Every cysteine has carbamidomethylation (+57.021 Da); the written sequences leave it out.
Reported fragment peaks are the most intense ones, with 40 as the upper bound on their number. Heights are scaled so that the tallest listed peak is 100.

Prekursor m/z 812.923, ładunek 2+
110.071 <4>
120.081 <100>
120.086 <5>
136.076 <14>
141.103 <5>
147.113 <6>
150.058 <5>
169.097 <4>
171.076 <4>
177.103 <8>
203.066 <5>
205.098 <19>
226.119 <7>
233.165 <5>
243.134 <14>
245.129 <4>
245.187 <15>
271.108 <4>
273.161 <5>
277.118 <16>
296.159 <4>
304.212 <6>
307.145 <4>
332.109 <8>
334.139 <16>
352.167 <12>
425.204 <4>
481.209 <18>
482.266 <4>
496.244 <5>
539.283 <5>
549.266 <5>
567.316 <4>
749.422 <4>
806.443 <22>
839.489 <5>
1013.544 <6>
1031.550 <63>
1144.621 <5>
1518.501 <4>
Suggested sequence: FGFELPQGPLGTSFK (prob. 99%)
Theoretical neutral mass: 1623.8297 Da
Matched intensity: 70%
Backbone bonds with an ion: 9 of 14
Protein match: Thioredoxin-interacting protein (TXNIP, Q9H3M7)
Position in protein: 101-115
Peaks accounted for: y1 147.113 | y4 482.266 | y5 539.283 | y7 749.422 | y8 806.443 | y10 1031.550 | b2 205.098 | b3 352.167 | b4 481.209 | y10-H2O 1013.544 | a2 177.103 | internal PQ 226.119 | internal EL 243.134 | internal FE 277.118 | internal GFE 334.139 | imm F 120.081

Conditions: The sample originates from Homo sapiens. Experimental condition: material: brain microvessels; extract: tryptic peptides (FASP). Enzymatic digestion was performed using trypsin. The instrument was Q Exactive HF, and the fragmentation method was HCD.